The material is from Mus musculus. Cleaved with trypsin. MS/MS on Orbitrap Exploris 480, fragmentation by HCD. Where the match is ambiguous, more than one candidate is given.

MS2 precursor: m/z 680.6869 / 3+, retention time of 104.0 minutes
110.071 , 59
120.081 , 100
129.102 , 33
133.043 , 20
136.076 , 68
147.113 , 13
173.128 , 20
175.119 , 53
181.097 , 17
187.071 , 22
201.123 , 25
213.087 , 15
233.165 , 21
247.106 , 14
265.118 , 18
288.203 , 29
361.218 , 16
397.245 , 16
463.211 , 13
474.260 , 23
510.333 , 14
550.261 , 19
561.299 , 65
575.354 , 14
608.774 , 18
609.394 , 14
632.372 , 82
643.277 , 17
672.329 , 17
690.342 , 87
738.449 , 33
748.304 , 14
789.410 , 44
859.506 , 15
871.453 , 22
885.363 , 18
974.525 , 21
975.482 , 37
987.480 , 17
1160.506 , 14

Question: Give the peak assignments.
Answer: 175.12 y1 +R, 288.20 y2 +L, 474.26 y4 +GE, 561.30 y5 +S, 690.34 y6 +E, 789.41 y7 +V, 975.48 y9 +GE, 510.33 b5, 609.39 b6 +V, 738.45 b7 +E, 672.33 y6-H2O, 397.25 internal PSIV

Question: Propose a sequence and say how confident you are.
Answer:
  LPSIVVEPTEGEVESGELR - 98%